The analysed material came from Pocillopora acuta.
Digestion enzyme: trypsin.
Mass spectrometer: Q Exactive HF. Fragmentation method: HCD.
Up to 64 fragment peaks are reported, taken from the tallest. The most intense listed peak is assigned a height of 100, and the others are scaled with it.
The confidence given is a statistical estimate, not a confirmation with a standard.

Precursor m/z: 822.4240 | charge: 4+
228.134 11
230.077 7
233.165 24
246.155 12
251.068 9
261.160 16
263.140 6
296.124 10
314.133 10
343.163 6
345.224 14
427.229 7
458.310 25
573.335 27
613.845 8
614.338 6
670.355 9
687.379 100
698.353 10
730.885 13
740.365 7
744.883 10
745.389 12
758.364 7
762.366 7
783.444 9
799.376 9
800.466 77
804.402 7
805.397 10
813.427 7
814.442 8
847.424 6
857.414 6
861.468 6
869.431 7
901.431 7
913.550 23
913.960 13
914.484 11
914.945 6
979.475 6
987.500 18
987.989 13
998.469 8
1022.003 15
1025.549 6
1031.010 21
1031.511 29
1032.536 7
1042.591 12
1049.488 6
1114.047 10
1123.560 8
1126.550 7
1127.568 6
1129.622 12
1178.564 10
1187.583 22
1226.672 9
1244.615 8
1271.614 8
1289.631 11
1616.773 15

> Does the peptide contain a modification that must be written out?
No, none to report.

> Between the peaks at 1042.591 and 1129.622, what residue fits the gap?
That is a gap of 87.031, so it matches serine (S) (residue mass 87.032).

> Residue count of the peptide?
A total of 28 residues.

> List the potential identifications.
FIIDGWHEKYPTEPLFSPSEILNDLVAR, probability 0.99

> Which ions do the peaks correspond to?
228.134 internal LN | 230.077 internal ND | 233.165 a2 | 246.155 y2 | 261.160 b2 | 296.124 internal PSE-H2O | 314.133 internal PSE | 343.163 internal LND | 345.224 y3 | 458.310 y4 | 573.335 y5 | 613.845 y11++ | 670.355 y6-NH3 | 687.379 y6 | 730.885 y13++ | 783.444 y7-NH3 | 800.466 y7 | 857.414 b14++ | 869.431 b7 | 913.550 y8 | 913.960 b15++ | 987.500 b16++ | 998.469 b8 | 1022.003 b17-H2O++ | 1031.010 b17++ | 1031.511 b17++ M+1 | 1042.591 y9 | 1114.047 b19-H2O++ | 1129.622 y10 | 1178.564 b20-H2O++ | 1187.583 b20++ | 1226.672 y11 | 1271.614 b10-H2O | 1289.631 b10 | 1616.773 b13